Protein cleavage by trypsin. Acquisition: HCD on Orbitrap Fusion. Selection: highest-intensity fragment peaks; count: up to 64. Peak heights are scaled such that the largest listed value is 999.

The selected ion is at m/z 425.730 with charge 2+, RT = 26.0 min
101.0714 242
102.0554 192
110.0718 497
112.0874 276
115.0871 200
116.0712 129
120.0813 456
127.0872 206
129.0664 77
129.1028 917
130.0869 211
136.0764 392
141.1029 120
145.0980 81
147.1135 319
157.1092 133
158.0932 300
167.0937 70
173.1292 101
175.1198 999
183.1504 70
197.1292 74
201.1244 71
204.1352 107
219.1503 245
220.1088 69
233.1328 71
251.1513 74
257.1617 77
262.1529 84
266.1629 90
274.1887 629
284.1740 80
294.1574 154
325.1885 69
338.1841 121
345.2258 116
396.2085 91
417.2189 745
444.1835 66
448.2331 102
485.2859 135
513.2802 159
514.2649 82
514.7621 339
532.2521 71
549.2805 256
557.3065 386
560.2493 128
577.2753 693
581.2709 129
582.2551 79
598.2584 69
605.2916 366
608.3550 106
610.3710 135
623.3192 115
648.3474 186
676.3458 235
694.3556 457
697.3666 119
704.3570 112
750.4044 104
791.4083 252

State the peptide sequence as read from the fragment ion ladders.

The precursor at m/z 425.730 with charge 2+ has a neutral mass of 849.445 Da.

Starting from water plus a proton (19.018), the y series reads from the C-terminus:
y1 175.1198: +156.1020 = R
y2 274.1887: +99.0689 = V
y? 623.3192: +349.1305 = a gap (could be W + Y, in either order)
y? 694.3556: +71.0364 = A
Interval from the last y ion to the full peptide (MH+): 156.10 = R

Reading the b ions from the N-terminus, with a proton (1.007) as the start:
b? 448.2331: +447.2258 = a gap that this step does not resolve
b? 577.2753: +129.0422 = E
b? 676.3458: +99.0705 = V
End of the b ladder to MH+ - H2O: 156.10 = R

From b 448.2331, y 623.3192 and the neutral mass: 220.09 = a gap (could be G + Y, in either order)

The steps fix RA<220.09>EVR, where a mass stands for residues that they leave open.

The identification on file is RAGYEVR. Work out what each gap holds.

GY accounts for the 220.09 gap (calc. 220.085).
Its calculated mass is 849.446 Da, and the precursor gives 849.445.

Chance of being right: 0.99
Peak assignments: y1 (175.1198) | parent-17^2+ (417.2189) | b5 (577.2753) | y2 (274.1887) | y6 (694.3556) | imm(Y) (136.0764) | y1-17 (158.0932) | imm(R-17) (112.0874) | a5 (549.2805) | b6 (676.3458) | imm(E) (102.0554) | a6 (648.3474) | y1-18 (157.1092) | b5-17 (560.2493) | y5 (623.3192) | b4 (448.2331) | y2-17 (257.1617)